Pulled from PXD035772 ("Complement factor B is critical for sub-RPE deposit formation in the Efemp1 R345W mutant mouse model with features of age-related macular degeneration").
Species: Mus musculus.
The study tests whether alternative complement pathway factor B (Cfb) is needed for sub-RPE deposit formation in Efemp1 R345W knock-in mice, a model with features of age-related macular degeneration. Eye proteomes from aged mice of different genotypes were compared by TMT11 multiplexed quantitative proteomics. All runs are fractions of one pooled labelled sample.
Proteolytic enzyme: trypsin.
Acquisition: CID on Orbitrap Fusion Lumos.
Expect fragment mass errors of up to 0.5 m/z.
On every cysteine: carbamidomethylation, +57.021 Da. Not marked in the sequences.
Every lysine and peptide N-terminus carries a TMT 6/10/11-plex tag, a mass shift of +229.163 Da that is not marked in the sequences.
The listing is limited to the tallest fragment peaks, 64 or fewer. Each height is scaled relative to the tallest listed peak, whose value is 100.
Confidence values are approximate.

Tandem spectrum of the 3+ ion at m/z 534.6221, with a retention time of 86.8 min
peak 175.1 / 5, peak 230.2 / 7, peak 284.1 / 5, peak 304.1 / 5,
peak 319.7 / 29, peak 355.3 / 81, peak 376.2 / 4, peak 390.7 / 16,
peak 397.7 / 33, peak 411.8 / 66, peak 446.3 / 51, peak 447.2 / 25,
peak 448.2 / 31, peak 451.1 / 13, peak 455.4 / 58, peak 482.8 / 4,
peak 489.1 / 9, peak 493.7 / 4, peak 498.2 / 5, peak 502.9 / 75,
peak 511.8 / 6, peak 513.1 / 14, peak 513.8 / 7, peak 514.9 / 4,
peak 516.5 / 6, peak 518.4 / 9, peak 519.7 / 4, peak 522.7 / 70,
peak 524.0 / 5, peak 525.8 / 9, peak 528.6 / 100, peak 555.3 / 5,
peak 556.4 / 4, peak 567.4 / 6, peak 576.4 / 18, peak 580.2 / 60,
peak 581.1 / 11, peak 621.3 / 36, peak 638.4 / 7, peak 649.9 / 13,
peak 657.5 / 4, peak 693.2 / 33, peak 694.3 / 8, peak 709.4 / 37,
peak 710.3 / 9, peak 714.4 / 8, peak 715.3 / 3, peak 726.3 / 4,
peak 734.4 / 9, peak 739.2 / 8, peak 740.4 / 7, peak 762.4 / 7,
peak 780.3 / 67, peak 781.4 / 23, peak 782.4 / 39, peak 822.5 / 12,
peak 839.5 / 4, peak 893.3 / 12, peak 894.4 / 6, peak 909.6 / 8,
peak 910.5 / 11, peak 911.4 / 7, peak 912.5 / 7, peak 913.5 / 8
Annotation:
175.1: y1
284.1: b3^2
304.1: y2
319.7: b4^2
355.3: b5^2
390.7: y6^2
411.8: b6^2
446.3: b7-18^2
451.1: y3
455.4: b7^2
482.8: y8^2
502.9: b8-18^2
511.8: b8^2
518.4: y9^2
528.6: parent-18^3
576.4: b9^2
580.2: y4
581.1: y4+i
638.4: b4
649.9: b10^2
693.2: y5
694.3: y5+i
709.4: b5
710.3: b5+i
714.4: b11^2
780.3: y6
781.4: y6+i
822.5: b6
893.3: y7
894.4: y7+i
909.6: b7
Top hit: HSLAAISLEM[+15.9949]ER (high)
Monoisotopic mass: 1600.8446 Da | Share of listed intensity explained: 68% | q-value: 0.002 | Protein's organism: Mus musculus